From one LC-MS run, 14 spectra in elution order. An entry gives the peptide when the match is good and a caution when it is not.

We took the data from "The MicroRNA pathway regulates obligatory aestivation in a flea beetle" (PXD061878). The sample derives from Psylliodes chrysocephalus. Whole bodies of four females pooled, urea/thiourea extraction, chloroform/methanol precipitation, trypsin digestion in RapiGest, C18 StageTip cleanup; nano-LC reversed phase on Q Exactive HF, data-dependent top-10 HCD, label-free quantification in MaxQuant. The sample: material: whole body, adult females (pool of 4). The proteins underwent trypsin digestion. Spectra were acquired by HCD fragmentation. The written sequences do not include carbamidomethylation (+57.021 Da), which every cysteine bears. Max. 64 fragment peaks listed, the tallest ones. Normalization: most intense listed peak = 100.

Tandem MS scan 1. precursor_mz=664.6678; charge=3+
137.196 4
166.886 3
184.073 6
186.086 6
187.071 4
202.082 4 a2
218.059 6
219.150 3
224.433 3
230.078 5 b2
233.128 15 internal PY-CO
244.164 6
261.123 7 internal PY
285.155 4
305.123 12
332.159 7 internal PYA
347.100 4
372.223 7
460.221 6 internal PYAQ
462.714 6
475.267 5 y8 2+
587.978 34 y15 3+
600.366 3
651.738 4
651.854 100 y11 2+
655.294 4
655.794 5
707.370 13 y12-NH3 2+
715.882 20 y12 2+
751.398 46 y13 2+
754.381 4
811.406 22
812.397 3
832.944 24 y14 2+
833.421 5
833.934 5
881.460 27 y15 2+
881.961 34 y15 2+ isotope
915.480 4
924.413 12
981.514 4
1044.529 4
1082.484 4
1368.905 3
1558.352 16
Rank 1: NDPYAQPQQPQQRPAPR via the M+1 peak - 0.90
Matched intensity: 66%
Taxon: Psylliodes chrysocephalus
Order taken from the database: N1-D2, P7-Q9, P10-R17

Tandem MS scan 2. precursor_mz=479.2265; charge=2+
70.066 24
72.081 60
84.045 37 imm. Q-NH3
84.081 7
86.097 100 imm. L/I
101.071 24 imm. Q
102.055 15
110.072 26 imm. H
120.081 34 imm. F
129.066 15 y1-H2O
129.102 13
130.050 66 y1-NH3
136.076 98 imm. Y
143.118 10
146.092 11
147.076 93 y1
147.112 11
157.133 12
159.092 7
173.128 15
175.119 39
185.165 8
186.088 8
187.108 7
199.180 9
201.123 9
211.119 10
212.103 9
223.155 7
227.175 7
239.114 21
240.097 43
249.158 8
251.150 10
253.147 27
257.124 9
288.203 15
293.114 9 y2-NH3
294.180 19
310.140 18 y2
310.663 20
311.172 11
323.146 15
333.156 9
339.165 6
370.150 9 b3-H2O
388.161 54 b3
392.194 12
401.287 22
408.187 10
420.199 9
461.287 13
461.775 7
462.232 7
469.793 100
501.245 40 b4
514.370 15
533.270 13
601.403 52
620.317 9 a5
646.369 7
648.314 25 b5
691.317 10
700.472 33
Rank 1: SYHIFYQ - 0.90
Matched intensity: 44%
Taxon: Psylliodes chrysocephalus
Order taken from the database: S1-H3

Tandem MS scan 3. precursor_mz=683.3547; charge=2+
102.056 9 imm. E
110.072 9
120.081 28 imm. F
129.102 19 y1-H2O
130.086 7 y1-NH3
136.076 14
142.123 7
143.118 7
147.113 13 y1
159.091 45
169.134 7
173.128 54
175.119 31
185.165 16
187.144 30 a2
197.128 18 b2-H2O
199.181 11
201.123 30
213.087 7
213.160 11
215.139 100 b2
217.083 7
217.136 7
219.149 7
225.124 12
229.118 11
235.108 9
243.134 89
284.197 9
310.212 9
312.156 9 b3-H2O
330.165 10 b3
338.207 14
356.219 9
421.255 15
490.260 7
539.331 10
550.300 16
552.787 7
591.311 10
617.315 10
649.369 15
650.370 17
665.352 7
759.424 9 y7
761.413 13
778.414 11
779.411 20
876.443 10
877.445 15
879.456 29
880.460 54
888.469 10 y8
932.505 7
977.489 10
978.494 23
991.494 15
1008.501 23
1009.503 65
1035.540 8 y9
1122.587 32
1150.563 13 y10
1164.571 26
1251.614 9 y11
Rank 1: ITDFEDVAEVVK via the M+1 peak - 0.99
Matched intensity: 25%
Taxon: Psylliodes chrysocephalus
Order taken from the database: D6-V11

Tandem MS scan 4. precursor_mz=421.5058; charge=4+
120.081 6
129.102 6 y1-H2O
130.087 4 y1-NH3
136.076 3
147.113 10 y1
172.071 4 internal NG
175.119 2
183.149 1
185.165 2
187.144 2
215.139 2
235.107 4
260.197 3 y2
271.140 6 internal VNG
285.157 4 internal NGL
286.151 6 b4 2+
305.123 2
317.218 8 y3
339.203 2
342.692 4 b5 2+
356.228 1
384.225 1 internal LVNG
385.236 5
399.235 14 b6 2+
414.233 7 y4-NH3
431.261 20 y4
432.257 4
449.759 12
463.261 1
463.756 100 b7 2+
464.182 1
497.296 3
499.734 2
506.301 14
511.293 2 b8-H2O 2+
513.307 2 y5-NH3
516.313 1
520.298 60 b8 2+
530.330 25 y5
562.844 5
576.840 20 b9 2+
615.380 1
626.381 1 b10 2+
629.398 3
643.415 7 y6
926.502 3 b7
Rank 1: RREEILELLVNGLK via the M+1 peak - 0.99
Matched intensity: 80%
Taxon: Psylliodes chrysocephalus
Order taken from the database: R1-E4

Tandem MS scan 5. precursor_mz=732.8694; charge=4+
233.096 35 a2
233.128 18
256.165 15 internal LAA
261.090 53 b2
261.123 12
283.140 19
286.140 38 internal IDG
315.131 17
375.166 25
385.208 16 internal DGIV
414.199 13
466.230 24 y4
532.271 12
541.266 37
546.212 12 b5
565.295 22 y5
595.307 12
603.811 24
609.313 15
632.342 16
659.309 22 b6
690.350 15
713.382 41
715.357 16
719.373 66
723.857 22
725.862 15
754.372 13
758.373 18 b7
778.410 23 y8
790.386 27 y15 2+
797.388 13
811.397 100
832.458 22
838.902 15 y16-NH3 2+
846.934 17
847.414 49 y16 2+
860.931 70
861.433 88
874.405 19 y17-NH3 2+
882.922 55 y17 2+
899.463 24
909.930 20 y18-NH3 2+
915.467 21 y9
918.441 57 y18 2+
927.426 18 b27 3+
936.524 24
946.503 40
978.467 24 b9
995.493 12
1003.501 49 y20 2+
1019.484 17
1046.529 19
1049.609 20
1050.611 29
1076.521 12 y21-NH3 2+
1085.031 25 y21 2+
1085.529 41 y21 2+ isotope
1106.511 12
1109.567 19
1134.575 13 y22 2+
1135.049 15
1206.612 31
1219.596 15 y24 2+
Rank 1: MEIDGIVYGLAANNGENHLHGGVVGFDK via the M+2 peak - 0.90
Matched intensity: 43%
Taxon: Psylliodes chrysocephalus
Order taken from the database: M1-E2, I3-D4, N14-L19, G21-V23, G25-D27

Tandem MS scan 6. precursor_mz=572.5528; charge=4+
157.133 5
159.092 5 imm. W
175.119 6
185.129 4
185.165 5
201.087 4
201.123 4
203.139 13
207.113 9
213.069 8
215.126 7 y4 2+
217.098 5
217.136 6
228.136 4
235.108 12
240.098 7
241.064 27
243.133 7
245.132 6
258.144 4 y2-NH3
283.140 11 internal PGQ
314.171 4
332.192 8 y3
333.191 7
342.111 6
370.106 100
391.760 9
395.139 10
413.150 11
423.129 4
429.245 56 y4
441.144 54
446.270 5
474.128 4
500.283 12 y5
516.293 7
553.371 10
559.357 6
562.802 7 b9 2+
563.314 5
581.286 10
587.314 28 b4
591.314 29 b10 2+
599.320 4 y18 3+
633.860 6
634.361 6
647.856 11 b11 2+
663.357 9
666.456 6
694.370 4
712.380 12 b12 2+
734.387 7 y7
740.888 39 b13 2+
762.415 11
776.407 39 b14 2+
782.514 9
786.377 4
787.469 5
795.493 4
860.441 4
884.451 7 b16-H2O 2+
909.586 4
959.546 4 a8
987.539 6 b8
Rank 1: WRFPSLSLHGIEGAFSAPGQK via the M+2 peak - 0.99
Matched intensity: 39%
Taxon: Psylliodes chrysocephalus
Order taken from the database: W1-F3, S5-L8, F15-S16, G19-K21

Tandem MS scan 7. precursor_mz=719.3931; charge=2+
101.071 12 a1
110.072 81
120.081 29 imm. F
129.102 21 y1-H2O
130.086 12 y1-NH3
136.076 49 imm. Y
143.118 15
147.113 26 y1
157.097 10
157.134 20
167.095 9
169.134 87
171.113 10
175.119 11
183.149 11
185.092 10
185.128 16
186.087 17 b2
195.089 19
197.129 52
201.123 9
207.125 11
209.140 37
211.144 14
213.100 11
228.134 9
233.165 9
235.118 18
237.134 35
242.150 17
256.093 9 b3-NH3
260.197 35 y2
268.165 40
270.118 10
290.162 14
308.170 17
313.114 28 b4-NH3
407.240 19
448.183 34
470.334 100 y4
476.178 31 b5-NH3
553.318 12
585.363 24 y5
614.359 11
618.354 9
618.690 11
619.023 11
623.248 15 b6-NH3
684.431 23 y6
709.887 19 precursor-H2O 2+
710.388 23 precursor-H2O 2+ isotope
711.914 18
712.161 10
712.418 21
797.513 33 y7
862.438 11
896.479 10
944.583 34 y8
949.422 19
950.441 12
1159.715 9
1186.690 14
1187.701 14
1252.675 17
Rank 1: QGSGYFLVDPILK via the M+1 peak - 0.99
Matched intensity: 38%
Taxon: Psylliodes chrysocephalus
Order taken from the database: Q1-G2, S3-Y5, P10-I11

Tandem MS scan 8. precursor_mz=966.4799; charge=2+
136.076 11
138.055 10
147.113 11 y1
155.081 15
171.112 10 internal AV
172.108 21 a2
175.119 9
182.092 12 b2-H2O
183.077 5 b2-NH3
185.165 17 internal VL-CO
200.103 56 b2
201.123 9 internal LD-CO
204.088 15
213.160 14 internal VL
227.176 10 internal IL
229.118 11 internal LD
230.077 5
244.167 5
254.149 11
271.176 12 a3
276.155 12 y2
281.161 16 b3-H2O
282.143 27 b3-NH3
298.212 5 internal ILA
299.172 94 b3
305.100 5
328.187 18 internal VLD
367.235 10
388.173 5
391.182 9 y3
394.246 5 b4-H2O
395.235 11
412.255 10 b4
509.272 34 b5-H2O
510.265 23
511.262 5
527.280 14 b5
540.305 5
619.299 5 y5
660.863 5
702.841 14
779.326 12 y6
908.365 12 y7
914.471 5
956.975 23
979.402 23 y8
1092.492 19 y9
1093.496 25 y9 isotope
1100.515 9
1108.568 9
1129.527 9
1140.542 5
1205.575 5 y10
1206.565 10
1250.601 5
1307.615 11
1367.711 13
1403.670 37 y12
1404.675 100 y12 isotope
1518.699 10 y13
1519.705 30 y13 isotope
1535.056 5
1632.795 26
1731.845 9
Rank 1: QAVLDPTILAECDLDEK via the M+2 peak - 0.99
Matched intensity: 70%
Taxon: Psylliodes chrysocephalus
Order taken from the database: Q1-A2, P6-T7, D13-L14

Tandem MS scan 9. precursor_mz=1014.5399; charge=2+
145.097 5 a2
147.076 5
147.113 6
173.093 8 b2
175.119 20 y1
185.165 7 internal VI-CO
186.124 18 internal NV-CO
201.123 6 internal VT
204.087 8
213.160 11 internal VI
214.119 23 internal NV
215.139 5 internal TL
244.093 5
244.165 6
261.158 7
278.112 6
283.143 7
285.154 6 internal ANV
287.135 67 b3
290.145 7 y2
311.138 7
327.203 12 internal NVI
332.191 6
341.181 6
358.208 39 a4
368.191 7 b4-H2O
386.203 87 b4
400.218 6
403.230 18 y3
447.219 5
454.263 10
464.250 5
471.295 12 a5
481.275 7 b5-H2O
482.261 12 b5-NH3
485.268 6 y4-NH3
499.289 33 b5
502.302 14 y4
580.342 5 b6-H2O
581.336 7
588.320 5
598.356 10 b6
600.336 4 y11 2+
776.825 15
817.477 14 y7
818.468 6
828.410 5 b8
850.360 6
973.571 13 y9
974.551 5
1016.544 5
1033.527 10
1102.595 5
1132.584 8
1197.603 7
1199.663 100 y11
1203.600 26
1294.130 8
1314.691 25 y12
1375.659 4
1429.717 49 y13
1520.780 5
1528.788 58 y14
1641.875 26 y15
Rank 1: TANVIVDDPEGVTTLVIDR via the M+1 peak - 0.99
Matched intensity: 77%
Taxon: Psylliodes chrysocephalus
Order taken from the database: T1-A2, P9-E10, G11-V12, T13-L15

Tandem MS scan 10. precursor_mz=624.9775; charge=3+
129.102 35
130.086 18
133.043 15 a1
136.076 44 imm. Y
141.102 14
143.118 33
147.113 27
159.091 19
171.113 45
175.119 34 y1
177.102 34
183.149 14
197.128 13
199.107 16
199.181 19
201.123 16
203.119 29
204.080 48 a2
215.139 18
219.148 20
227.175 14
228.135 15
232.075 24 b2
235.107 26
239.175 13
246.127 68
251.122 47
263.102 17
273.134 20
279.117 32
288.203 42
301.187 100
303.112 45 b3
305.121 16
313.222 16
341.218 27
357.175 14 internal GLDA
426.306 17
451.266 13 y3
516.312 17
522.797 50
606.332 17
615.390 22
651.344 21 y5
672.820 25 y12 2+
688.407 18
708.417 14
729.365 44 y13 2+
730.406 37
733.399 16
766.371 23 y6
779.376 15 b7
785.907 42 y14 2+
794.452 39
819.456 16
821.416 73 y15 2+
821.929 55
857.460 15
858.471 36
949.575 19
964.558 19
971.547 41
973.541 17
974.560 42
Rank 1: CAALILDASGLDAELYR with a sodium ion in place of a proton (+21.982 Da) (unlocalised) - 0.90
Taxon: Psylliodes chrysocephalus

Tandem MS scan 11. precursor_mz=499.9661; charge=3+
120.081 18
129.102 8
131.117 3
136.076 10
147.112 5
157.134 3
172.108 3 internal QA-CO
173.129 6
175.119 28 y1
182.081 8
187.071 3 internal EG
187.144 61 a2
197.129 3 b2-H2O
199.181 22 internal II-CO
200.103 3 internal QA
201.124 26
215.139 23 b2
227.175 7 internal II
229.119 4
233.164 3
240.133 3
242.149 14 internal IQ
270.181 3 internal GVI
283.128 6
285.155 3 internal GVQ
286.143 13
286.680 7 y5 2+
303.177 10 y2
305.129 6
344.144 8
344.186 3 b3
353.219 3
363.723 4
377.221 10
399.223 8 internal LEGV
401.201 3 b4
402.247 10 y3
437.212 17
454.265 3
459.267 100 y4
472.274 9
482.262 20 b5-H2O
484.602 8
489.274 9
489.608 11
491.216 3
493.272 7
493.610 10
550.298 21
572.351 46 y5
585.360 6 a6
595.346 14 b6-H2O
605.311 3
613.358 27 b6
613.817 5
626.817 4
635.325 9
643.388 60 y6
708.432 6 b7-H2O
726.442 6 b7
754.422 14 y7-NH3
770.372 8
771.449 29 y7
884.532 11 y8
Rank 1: TLEGVIIQALGVQR via the M+1 peak - 0.99
Matched intensity: 67%
Taxon: Psylliodes chrysocephalus
Order taken from the database: T1-L2, V5-I6

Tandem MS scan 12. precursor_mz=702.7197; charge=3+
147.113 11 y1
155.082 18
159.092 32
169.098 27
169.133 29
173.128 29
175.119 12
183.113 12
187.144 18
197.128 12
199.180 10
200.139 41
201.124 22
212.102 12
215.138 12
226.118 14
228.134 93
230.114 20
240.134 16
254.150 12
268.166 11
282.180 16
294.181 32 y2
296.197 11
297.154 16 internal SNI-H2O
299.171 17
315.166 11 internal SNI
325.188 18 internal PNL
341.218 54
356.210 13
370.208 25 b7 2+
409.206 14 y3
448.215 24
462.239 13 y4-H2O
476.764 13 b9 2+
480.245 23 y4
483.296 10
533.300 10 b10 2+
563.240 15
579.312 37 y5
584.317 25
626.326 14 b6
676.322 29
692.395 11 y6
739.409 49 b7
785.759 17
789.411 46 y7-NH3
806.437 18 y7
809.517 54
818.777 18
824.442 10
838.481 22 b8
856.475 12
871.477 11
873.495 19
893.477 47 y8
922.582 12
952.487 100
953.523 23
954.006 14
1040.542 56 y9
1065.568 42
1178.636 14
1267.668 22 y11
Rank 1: GTQKPNLVNIFSNIVADFK via the M+1 peak - 0.99
Matched intensity: 33%
Taxon: Psylliodes chrysocephalus
Order taken from the database: G1-N6

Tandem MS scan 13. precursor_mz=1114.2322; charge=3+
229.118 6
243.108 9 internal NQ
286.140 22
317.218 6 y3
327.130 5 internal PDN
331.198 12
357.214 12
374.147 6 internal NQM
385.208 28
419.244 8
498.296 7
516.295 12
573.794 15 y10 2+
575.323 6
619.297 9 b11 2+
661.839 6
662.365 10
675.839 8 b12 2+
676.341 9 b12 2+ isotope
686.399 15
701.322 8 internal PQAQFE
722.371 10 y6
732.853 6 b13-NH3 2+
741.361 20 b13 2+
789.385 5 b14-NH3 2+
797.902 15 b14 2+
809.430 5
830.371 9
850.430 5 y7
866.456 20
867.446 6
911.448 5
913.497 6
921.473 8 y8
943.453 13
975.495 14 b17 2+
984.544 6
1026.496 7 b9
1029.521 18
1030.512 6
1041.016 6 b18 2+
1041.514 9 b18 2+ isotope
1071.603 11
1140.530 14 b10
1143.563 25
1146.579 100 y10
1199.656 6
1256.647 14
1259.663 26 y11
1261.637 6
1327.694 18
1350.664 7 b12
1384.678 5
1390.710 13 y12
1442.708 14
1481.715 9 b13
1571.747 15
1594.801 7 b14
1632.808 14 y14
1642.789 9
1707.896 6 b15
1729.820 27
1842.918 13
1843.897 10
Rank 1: KMPDNPETINPLMLINQMLPQAQFEEIGK via the M+1 peak - 0.99
Matched intensity: 48%
Taxon: Psylliodes chrysocephalus
Order taken from the database: K1-I9, N16-Q17, P20-Q21, F24-E26, I27-K29

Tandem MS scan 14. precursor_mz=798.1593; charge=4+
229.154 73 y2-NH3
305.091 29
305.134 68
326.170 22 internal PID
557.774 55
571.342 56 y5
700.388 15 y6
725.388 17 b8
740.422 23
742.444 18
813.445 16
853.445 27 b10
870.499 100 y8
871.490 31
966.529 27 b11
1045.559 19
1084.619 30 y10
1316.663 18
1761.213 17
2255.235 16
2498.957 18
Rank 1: APGTLEGVAGIECIMEEIAYTLGLEPIDVK via the M+1 peak - 0.60